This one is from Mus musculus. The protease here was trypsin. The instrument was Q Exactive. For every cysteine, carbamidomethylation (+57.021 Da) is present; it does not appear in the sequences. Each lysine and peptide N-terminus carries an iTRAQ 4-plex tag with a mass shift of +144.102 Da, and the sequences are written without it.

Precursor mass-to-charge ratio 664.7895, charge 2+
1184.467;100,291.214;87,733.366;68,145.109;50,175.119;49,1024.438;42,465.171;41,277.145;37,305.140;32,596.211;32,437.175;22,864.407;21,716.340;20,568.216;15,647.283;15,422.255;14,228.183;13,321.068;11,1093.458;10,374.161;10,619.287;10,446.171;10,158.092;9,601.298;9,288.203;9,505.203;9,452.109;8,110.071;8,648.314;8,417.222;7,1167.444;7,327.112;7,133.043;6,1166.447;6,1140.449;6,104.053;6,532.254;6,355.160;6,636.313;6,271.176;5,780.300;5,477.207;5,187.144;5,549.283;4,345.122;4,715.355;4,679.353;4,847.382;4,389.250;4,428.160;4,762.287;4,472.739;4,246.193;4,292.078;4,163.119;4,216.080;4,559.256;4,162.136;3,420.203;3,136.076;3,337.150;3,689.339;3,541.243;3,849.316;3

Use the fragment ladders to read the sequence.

The precursor m/z of 664.7895 at charge 2+ translates to a neutral mass of 1327.564 Da.

Starting from water plus a proton (19.018), the y series reads from the C-terminus:
y1 175.119: +156.101 = R
y2 288.203: +113.084 = L/I
y3 389.250: +101.047 = T
y4 549.283: +160.033 = C(+57.02)
y5 636.313: +87.030 = S
y6 733.366: +97.053 = P
y7 864.407: +131.041 = M
y8 1024.438: +160.031 = C(+57.02)
Beyond the last y ion, up to the whole peptide (MH+): 304.13 = C(+57.02) with the terminal +144.10

The b ladder begins at 1.007 (a proton) and is read from the N-terminus:
b1 305.140: +304.133 = C(+57.02) with the terminal +144.10
b2 465.171: +160.031 = C(+57.02)
b3 596.211: +131.040 = M
b5 780.300: +184.089 = a gap that may be P + S (this step gives no order)

For the matched peptide, CCMPSCTLR, the calculated mass is 1327.563 Da. The mass differences alone cannot distinguish L from I.

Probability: 0.99
Assignments: imm. M 104.053; imm. C(cam) 133.043; whole tag 145.109; y(1)-NH3 158.092; y(1) 175.119; y(2)-NH3 271.176; a(1) 277.145; y(2) 288.203; int. CM 292.078; b(1) 305.140; int. PSC-H2O 327.112; int. PSC 345.122; y(3) 389.250; a(2) 437.175; int. PSCT 446.171; b(2) 465.171; y(4)-NH3 532.254; y(4) 549.283; int. PSCTL 559.256; a(3) 568.216; b(3) 596.211; y(5)-NH3 619.287; y(5) 636.313; y(6)-H2O 715.355; y(6)-NH3 716.340; y(6) 733.366; b(5)-H2O 762.287; b(5) 780.300; y(7)-NH3 847.382; y(7) 864.407; y(8) 1024.438